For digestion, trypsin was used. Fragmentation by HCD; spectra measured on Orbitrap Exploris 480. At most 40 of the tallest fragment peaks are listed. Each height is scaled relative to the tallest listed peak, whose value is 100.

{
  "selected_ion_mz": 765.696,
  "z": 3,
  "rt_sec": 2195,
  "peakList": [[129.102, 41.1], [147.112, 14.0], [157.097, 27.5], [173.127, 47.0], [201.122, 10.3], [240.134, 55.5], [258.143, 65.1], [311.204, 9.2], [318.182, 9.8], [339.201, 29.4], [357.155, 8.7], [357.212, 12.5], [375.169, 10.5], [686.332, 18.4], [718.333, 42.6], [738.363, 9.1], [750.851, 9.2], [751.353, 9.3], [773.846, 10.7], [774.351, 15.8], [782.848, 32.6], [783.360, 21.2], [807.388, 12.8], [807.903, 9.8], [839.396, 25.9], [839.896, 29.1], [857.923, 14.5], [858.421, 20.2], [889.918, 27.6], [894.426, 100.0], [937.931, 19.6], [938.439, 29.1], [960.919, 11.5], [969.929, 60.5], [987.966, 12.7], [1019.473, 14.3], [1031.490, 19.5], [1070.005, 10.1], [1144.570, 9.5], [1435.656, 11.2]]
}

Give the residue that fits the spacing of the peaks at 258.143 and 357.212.
They sit 99.069 apart, and that matches valine (V) (residue mass 99.068).

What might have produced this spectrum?
GVTVC[Carbamidomethyl]TLEGSM[Oxidation]IHPSGSFTGGGK - 99%

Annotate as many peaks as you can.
[(894.43, "y10"), (258.14, "b3"), (969.93, "y19^2"), (240.13, "b3-H2O"), (173.13, "int VT-CO"), (718.33, "y15^2"), (129.10, "a2"), (782.85, "y16^2"), (339.20, "b4-H2O"), (839.90, "y17^2 M+1"), (938.44, "y19-CH4SO^2 M+1"), (889.92, "y18^2"), (157.10, "b2"), (839.40, "y17^2"), (858.42, "y18-CH4SO^2 M+1"), (937.93, "y19-CH4SO^2"), (1031.49, "y11"), (686.33, "y15-CH4SO^2"), (774.35, "y16-H2O^2 M+1"), (857.92, "y18-CH4SO^2"), (1019.47, "y20^2"), (147.11, "y1"), (357.21, "b4"), (960.92, "y19-H2O^2"), (1435.66, "y15"), (773.85, "y16-H2O^2"), (375.17, "int C[Carbamidomethyl]TL"), (201.12, "int VT"), (1144.57, "y12"), (751.35, "y16-CH4SO^2 M+1"), (750.85, "y16-CH4SO^2"), (357.16, "int C[Carbamidomethyl]TL-H2O")]